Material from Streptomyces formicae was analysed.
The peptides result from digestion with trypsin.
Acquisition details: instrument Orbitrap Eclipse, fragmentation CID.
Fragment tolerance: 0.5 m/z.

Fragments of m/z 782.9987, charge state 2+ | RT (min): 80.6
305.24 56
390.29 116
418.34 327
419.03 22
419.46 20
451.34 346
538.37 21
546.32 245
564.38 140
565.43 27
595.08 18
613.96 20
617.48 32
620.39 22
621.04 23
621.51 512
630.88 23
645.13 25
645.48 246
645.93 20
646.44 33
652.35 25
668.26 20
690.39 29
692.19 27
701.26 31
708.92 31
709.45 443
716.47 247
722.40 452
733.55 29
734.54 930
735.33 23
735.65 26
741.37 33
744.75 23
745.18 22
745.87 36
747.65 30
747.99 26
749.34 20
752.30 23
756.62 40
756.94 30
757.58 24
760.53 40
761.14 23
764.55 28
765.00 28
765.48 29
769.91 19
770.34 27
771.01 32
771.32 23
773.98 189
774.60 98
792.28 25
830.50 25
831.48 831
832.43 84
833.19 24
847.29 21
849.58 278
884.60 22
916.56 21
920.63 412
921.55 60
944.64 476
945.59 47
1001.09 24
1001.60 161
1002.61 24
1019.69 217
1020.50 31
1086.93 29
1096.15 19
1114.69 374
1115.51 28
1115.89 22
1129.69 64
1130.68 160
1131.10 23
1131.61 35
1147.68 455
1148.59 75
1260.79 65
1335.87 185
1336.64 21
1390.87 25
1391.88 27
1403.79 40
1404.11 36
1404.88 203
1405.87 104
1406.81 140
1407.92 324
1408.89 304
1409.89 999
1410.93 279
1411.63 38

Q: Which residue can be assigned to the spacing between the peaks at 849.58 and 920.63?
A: Here the gap is 71.05, a match for alanine (A) with its residue mass of 71.04.

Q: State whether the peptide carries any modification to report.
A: Yes, record a TMTpro tag on the N-terminus and a TMTpro tag on K9.

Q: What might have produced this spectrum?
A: (+304.21)-IQVADIGLK(+304.21)
Match probability: 0.99
Alternatives: none in contention

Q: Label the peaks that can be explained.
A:
451.34,y1
564.38,y2
621.51,y3
734.54,y4
849.58,y5
920.63,y6
1019.69,y7
1147.68,y8
418.34,b1
546.32,b2
645.48,b3
716.47,b4
831.48,b5
944.64,b6
1001.60,b7
1114.69,b8
1129.69,y8-H2O
1130.68,y8-NH3
390.29,a1
617.48,a3
773.98,precursor-H2O(2+)
565.43,y2 isotope
832.43,b5 isotope
921.55,y6 isotope
945.59,b6 isotope
1020.50,y7 isotope
1115.51,b8 isotope
1148.59,y8 isotope

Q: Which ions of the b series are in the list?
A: b1, b2, b3, b4, b5, b6, b7 and b8.